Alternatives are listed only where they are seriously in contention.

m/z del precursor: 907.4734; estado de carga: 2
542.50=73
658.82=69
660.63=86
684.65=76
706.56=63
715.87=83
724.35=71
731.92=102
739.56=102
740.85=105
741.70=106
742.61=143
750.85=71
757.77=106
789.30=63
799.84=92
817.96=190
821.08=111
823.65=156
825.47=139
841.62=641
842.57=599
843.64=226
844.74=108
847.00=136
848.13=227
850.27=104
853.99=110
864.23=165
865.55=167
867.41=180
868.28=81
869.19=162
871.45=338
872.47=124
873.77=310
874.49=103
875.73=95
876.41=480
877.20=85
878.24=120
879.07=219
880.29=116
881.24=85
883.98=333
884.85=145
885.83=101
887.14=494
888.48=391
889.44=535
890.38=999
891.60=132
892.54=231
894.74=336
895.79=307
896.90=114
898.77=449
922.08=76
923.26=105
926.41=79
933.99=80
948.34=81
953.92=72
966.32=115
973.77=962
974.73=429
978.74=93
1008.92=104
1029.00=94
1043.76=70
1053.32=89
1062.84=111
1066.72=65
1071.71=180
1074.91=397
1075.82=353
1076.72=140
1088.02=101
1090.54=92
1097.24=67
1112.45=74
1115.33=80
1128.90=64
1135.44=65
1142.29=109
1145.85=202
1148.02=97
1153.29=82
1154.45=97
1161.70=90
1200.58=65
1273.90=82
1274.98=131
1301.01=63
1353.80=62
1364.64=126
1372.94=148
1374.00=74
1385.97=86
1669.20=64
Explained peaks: 660.63 -> y6 | 973.77 -> y9 | 1074.91 -> y10 | 1145.85 -> y11 | 1273.90 -> y12 | 841.62 -> b8 | 1372.94 -> b13 | 1128.90 -> y11-NH3 | 823.65 -> b8-H2O | 898.77 -> prec-H2O²⁺ | 974.73 -> y9 13C | 1374.00 -> b13 13C
Matches:
* AVELQQATPSEAM[Oxidation]PVVK, 98%
Mods: oxidation on M13
Share of listed intensity explained: 21%
Neutral mass: 1812.932 Da

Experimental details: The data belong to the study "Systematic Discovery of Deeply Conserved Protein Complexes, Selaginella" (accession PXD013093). The sample was sourced from Selaginella moellendorffii. The sample: run type: fraction series; material: green tissue; extract: native protein extract, size exclusion chromatography; fraction: SEC fraction 12. enzyme=trypsin. Instrument = Orbitrap Fusion Lumos. The fragment scans are low resolution (about ±0.5 m/z).